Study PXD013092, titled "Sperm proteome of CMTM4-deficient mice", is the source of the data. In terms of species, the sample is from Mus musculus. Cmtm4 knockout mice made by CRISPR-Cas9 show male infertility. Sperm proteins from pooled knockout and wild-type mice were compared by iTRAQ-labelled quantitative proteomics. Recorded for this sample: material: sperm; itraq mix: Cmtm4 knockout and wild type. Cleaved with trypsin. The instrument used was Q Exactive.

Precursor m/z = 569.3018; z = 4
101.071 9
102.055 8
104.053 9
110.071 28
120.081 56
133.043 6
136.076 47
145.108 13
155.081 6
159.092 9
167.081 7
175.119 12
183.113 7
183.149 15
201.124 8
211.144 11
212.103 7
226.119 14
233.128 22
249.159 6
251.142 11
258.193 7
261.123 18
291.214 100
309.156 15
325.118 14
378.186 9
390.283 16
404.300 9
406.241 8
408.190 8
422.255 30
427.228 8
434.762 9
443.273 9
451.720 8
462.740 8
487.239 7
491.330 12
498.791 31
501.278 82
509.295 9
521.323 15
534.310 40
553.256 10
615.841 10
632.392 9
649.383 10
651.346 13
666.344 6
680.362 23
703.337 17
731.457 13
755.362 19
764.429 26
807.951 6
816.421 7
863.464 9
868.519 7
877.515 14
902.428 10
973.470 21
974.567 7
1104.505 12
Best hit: [iTRAQ4plex]-LFNLVHQAYEVLSDPQTR [90%]
Modified residues: an iTRAQ 4-plex tag on the N-terminus
Calculated mass: 2273.1926 Da
Precursor error: -6.4 ppm
Bond coverage: 12 of 17
Protein: DnaJ homolog subfamily C member 11 (Dnajc11, Q5U458)
Location: 58-75
Measured neutral mass: 2273.178 Da
Order taken from the database: F2-L4, S13-D14, P15-T17
Assigned peaks: 175.119 = y1+ | 501.278 = y4+ | 251.142 = y4++ | 703.337 = y6+ | 816.421 = y7+ | 258.193 = b1+ | 632.392 = b4+ | 731.457 = b5+ | 868.519 = b6+ | 434.762 = b6++ | 498.791 = b7++ | 534.310 = b8++ | 615.841 = b9++ | 680.362 = b10++ | 101.071 = imm Q | 102.055 = imm E | 110.071 = imm H | 120.081 = imm F | 136.076 = imm Y | 145.108 = cleaved tag